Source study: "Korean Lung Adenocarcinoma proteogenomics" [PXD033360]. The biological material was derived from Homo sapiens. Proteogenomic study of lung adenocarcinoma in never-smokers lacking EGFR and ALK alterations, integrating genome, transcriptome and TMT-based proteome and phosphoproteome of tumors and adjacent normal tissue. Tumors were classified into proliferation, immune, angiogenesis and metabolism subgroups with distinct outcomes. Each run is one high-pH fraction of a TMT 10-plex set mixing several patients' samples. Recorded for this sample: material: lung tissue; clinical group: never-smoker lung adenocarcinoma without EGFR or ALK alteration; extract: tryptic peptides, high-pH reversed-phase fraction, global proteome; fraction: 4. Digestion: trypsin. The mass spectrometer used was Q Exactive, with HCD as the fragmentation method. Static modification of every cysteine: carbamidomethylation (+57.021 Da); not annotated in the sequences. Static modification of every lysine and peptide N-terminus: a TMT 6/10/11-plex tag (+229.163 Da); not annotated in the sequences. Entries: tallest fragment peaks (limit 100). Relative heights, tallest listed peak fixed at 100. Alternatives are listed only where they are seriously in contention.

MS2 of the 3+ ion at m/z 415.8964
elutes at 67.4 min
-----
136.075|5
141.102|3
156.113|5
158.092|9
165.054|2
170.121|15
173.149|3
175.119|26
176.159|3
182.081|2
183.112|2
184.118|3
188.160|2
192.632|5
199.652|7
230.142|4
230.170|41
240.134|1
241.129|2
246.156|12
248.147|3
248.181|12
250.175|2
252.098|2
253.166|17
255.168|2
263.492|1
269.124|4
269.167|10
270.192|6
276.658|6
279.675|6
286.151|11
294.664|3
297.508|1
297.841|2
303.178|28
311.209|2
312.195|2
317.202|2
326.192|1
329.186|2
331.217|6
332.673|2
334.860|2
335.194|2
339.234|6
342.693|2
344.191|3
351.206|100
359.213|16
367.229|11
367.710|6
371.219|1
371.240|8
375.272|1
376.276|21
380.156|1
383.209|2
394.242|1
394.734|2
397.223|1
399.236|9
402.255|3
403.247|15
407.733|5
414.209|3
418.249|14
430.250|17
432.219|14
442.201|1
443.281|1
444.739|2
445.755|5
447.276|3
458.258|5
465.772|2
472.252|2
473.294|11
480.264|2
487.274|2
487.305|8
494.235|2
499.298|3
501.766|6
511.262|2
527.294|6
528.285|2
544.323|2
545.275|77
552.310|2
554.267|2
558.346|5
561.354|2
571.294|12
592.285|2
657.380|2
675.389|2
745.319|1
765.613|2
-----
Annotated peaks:
y1	175.119
y2	303.178
y3	432.219
y4^2	294.664
y5^2	351.206
b1	359.213
b2	430.250
b3	545.275
b5^2	407.733
b6^2	472.252
y1-17	158.092
y2-17	286.151
y3-18	414.209
y4-17	571.294
y5-17^2	342.693
a1	331.217
a2	402.255
internal-LR	270.192
internal-LRE	399.236
internal-LREQ	527.294
intact tag	230.170
Best match: EADLREQR
Certainty: almost certain, 99%
Error: -0.2 ppm | Share of listed intensity explained: 55% | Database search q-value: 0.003 | Protein's organism: Homo sapiens